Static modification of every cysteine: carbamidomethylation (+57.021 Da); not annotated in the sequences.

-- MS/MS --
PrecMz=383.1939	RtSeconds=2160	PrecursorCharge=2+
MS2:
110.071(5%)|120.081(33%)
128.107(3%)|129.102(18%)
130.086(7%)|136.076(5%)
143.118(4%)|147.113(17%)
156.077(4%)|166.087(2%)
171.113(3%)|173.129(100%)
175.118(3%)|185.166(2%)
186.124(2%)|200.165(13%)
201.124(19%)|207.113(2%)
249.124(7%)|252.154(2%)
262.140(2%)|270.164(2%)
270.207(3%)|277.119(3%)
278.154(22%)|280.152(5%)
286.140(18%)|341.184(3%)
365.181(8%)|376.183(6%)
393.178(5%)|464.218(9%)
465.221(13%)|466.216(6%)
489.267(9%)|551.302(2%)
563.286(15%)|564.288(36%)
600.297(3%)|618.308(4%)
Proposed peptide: FELGGDK (90%)
Formula: C34H52N8O12
Error: +3.6 ppm
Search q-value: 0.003
Source protein: Large ribosomal subunit protein eL42 (rpl36a, P61485)
Organism: Danio rerio
Neutral mass: 764.373 Da
Order taken from the database: none
Fragment ions: 120.08 is immonium F | 129.10 is y(1)-18 | 147.11 is y(1) | 489.27 is y(5) | 130.09 is y(1)-17 | 249.12 is a(2) | 376.18 is y(4) | 618.31 is y(6) | 600.30 is y(6)-18 | 277.12 is b(2) | 262.14 is y(2)

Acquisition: Sampled organism(s): Danio rerio. Experimental condition: material: gut; genotype: wild type. The enzyme used for digestion was trypsin. MS2 spectra: HCD, acquired on Orbitrap Exploris 480.